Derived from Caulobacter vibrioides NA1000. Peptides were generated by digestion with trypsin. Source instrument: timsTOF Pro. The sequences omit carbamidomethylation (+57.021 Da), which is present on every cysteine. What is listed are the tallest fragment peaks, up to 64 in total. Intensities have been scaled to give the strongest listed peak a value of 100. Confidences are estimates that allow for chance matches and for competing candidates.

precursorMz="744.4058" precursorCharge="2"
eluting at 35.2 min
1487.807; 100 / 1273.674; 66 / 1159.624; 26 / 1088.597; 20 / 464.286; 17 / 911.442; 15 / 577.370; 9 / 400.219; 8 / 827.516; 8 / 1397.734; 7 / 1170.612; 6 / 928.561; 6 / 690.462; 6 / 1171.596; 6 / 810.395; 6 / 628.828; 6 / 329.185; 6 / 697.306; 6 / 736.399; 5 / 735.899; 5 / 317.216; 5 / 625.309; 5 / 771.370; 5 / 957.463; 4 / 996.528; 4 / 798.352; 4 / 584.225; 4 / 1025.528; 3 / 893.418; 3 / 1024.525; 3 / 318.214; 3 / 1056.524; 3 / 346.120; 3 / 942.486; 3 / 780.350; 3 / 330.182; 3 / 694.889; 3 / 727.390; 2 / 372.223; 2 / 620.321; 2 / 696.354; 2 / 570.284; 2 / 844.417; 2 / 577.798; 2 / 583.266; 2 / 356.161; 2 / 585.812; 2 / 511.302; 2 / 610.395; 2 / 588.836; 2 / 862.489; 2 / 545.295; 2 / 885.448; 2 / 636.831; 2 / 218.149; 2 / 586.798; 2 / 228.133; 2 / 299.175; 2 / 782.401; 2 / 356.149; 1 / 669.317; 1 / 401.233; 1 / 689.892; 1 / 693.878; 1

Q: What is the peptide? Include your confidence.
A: {"TINACTHLLFVAK": "confident"}

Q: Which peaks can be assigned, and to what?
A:
- y2, 218.15
- int. IN, 228.13
- y3, 317.22
- b3, 329.19
- int. NAC, 346.12
- a4, 372.22
- b4, 400.22
- y4, 464.29
- int. HLLF, 511.30
- y5, 577.37
- y11-NH3^2, 628.83
- y6, 690.46
- y12^2, 693.88
- parent-NH3^2, 735.90
- parent-NH3^2 M+1, 736.40
- b7-H2O, 780.35
- b7, 798.35
- y7, 827.52
- b8-H2O, 893.42
- b8, 911.44
- y8, 928.56
- a9, 996.53
- b9, 1024.53
- b9 M+1, 1025.53
- y9, 1088.60
- y10, 1159.62
- b10, 1171.60
- y11, 1273.67
- parent, 1487.81

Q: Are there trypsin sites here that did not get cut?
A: None.